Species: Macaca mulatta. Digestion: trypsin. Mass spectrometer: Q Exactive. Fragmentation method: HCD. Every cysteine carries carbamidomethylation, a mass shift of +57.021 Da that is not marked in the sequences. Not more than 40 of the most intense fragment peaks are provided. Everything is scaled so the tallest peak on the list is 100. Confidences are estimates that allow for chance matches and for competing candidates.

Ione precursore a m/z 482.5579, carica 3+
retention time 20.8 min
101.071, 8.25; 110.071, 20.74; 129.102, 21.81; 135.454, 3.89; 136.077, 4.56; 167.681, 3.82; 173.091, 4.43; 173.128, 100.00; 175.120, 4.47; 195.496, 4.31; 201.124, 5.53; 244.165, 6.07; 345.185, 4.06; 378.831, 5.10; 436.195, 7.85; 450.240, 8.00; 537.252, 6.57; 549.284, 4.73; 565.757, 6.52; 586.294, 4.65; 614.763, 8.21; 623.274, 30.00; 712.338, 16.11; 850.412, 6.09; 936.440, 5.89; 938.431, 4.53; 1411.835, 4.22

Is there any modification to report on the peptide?
None to report.

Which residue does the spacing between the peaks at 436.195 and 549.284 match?
The two peaks differ by 113.089; this matches leucine or isoleucine (L/I), residue mass 113.084.

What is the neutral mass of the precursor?
1444.652 Da. Working: subtract the proton mass 1.00728 from the m/z, then multiply by 3.

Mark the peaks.
immonium H	110.071
immonium Y	136.077
a2	173.128
y1	175.120
b2	201.124
y3	436.195
y8++	537.252
y4	549.284
y9++	565.757
y10-NH3++	614.763
y10++	623.274
y5	712.338
y7	936.440

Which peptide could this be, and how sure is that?
- TVDGHSHYLTCR | 0.99

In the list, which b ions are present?
b2.

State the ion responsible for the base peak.
That peak, m/z 173.128, is a2: the first 2 residues (TV), charge 1+, minus CO.